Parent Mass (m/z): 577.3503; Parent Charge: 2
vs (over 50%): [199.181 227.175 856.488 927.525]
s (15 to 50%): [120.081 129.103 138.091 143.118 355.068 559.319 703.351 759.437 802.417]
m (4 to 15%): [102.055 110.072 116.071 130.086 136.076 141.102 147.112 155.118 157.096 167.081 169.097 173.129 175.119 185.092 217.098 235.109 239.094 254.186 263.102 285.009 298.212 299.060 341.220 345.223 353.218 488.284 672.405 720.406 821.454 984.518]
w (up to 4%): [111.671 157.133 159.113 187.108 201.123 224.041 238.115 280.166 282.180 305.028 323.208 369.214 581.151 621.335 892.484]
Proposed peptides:
* LIAPSIAE(+14.02)GLR - 90%
Mods: methylation on E8
Calculated monoisotopic mass: 1152.6867 Da
Mass error: -0.5 ppm
Share of listed intensity explained: 57%
Backbone bonds with an ion: 8 of 10
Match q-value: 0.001
Protein: Mannitol-1-phosphate 5-dehydrogenase (mtlD, P42957)
Protein's organism: Bacillus subtilis
Precursor neutral mass: 1152.686 Da
Order not fixed by the main ion series: G9-L10
Annotated peaks:
  141.102 internal AP-CO
  157.096 internal PS-CO
  167.081 internal PS-H2O
  169.097 internal AP
  173.129 internal SI-CO
  175.119 y1
  185.092 internal PS
  199.181 a2
  201.123 internal SI
  227.175 b2
  280.166 y5^2+
  282.180 internal IAP
  298.212 b3
  345.223 y3
  369.214 internal IAPS
  488.284 y4
  559.319 y5
  672.405 y6
  759.437 y7
  856.488 y8
  927.525 y9

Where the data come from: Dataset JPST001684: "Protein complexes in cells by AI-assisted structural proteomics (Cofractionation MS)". Sample from Bacillus subtilis subsp. subtilis str. 168. The sample: strain: 168. Protease used: trypsin. Spectrometer: Q Exactive.